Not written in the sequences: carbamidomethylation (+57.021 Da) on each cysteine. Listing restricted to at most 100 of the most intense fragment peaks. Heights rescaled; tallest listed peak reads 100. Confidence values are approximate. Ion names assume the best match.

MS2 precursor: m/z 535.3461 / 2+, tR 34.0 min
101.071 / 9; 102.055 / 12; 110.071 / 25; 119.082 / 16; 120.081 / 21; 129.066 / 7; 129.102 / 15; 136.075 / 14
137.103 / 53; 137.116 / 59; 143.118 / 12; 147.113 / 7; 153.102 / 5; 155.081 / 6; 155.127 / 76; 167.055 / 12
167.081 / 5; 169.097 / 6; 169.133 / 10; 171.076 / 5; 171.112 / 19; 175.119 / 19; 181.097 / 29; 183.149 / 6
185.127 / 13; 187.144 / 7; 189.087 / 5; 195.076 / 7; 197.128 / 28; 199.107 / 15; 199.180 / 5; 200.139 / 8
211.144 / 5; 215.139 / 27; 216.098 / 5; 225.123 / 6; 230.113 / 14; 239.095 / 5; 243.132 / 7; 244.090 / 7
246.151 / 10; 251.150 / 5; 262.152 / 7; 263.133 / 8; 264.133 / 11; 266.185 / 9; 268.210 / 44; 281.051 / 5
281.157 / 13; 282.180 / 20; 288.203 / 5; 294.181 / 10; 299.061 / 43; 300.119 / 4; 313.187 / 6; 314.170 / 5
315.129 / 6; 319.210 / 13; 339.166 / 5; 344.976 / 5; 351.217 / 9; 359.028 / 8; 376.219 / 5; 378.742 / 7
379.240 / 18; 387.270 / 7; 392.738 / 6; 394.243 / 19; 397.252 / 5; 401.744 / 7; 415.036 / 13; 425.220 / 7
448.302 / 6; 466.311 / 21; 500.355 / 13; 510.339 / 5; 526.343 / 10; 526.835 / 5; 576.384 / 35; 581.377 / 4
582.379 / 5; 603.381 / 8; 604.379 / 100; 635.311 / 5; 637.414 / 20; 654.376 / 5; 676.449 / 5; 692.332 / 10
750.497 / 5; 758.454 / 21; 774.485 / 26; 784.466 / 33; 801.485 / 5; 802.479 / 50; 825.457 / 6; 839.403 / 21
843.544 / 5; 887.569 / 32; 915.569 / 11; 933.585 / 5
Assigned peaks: y1 at 155.127, y2 at 268.210, y4 at 466.311, y6 at 676.449, b2 at 281.157, b3 at 394.243, b4²⁺ at 246.151, b5 at 604.379, b6²⁺ at 351.217, b7 at 802.479, b7²⁺ at 401.744, b8 at 915.569, y1-H2O at 137.116, y4-H2O at 448.302, b2-NH3 at 264.133, b5-NH3²⁺ at 294.181, b7-H2O at 784.466, b7-H2O²⁺ at 392.738, a5 at 576.384, a7 at 774.485, a8 at 887.569, prec-H2O²⁺ at 526.343, prec-NH3²⁺ at 526.835
Putative peptide: NR[Label:13C(6)15N(4)]LPLPTIK[Label:13C(6)15N(2)]
Confidence: secure
Chemical formula: C36[13C]12H86N8[15N]6O12 | Calculated mass: 1068.6774 Da | Precursor mass error: +0.2 ppm | Matched intensity: 42% | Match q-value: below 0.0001 | From protein: Cytosolic carboxypeptidase 1 (AGTPBP1, Q9UPW5) | Residues: 329-337 | Order taken from the database: N1-R2

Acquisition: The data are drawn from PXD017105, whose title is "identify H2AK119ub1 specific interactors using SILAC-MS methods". Sample origin: Homo sapiens. Recorded for this sample: strain: HEK293T; material: nuclear extract pull-down; extract: mononucleosome pull-down, in-gel digest; bait: H2AK119ub1 mononucleosome and unmodified H2A mononucleosome mixed. The protease here was trypsin. Instrument: Q Exactive; fragmentation: HCD.